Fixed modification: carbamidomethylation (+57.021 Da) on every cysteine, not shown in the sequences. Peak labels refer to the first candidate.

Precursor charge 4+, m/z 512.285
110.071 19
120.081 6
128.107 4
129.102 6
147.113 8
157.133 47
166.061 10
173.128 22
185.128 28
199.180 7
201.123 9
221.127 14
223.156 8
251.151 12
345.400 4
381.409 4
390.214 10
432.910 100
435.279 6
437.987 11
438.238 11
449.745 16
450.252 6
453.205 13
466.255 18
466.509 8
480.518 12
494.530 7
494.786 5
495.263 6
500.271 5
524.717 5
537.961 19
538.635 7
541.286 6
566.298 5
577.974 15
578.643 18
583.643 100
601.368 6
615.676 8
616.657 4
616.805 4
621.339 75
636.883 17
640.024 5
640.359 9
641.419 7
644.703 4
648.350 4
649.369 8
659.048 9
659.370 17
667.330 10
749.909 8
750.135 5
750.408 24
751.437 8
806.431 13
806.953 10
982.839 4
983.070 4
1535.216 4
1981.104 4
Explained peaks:
mz,ion
110.071,imm(H)
120.081,imm(F)
129.102,y(1)-H2O
147.113,y(1)
157.133,a(2)
173.128,int(LS-CO)
185.128,b(2)
201.123,int(LS)
223.156,int(IH-CO)
251.151,int(IH)
432.910,y(9)^3+
437.987,y(13)^4+
438.238,y(13)^4+ isotope
449.745,y(6)^2+
453.205,int(HLSD)
466.255,y(14)^4+
466.509,y(14)^4+ isotope
494.530,y(15)^4+
537.961,y(12)^3+
583.643,y(13)^3+
621.339,y(14)^3+
750.408,b(7)
806.431,y(12)^2+
Candidate sequences:
  ALIHLSDLREYRRFEK (90%)
Elemental formula: C92H148N28O25
Calculated mass: 2045.1170 Da
Matched intensity: 65%
Protein: Integrin beta-2 (ITGB2, P05107)
Position in protein: 725-740
Organism: Homo sapiens

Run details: Sample source (organism): Homo sapiens. Protease: trypsin. Which fragmentation method? HCD.